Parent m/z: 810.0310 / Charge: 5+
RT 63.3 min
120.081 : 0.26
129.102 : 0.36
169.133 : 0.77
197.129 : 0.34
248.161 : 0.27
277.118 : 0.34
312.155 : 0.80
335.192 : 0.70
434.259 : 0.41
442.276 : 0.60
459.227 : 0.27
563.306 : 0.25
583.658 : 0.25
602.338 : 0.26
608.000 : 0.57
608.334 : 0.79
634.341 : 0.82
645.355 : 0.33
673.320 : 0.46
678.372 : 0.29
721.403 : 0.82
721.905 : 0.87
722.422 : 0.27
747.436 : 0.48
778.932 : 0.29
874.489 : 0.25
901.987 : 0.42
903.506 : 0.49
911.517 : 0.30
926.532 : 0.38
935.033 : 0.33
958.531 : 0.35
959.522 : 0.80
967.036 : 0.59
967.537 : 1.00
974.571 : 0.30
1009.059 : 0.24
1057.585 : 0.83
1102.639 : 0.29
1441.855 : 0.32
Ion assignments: y2 +TK = 248.161; y3 +S = 335.192; y4 +V = 434.259; y5 +E = 563.306; y6 +A = 634.341; y7 +I = 747.436; y9 +NL = 974.571; y13^2 = 721.403; y14^2 +D = 778.932; y16^2 +FV = 901.987; b15^2 = 874.489; y1-H2O = 129.102; int(PVD) = 312.155; int(PVDF) = 459.227; int(PVDFVD) = 673.320; imm. F = 120.081; y13^2 isotope = 721.905
Best hit: IIRDKGTM[Oxidation]LGKIEFEGQPVDFVDPNKQNLIAEVSTK, probable, 90%
Elemental formula: C179H293N47O57S
Calculated mass: 4045.1194 Da
Organism: Homo sapiens
Observed mass: 4045.119 Da

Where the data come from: The sample material stems from Homo sapiens. The sample: clinical group: histologically normal; time: fetal; material: gut; extract: basic reversed-phase peptide fractionation; method: basic reversed-phase fractionation, LTQ Orbitrap Elite; fraction: 14. Proteolysis was carried out with trypsin. Note that fragmentation was by HCD.